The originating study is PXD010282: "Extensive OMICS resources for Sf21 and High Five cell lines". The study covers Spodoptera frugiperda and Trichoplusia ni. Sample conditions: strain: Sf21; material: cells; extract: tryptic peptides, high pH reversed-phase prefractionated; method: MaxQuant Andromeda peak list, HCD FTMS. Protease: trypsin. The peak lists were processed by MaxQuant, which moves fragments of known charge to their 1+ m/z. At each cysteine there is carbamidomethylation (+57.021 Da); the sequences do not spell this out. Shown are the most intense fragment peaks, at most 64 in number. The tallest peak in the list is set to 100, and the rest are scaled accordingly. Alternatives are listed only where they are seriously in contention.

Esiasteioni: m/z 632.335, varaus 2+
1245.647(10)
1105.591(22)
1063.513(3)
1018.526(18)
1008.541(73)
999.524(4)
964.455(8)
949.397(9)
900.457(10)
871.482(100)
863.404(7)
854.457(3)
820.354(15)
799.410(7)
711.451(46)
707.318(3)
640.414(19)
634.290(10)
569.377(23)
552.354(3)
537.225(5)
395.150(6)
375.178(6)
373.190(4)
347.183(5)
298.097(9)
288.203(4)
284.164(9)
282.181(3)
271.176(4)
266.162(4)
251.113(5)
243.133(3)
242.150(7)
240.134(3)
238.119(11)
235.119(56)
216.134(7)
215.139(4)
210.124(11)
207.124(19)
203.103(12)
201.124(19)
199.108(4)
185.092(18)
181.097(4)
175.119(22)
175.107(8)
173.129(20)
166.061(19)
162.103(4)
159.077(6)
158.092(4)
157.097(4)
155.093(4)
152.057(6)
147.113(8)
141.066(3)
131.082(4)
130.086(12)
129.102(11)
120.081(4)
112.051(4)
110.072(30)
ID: GTPHCAAPAILR - near certain, 99%
Mods: only the fixed ones | Bonds covered: 8 of 11 | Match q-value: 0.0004 | Residues the ladder does not order: G1-T2, P8-I10
Peak annotations:
y1: 175.12
y2: 288.20
y5: 569.38
y6: 640.41
y7: 711.45
y8: 871.48
y9: 1008.54
y10: 1105.59
b2: 159.08
y1-NH3: 158.09
y2-NH3: 271.18
y5-NH3: 552.35
y8-NH3: 854.46
b2-H2O: 141.07
b3-H2O: 238.12
b4-H2O: 375.18
a2: 131.08
int(TP-H2O): 181.10
int(TP): 199.11
int(PH-CO): 207.12
int(PH): 235.12
int(AAP): 240.13
int(PAI): 282.18
int(HC): 298.10
int(PHC): 395.15
int(PHCAA): 537.23
immonium H: 110.07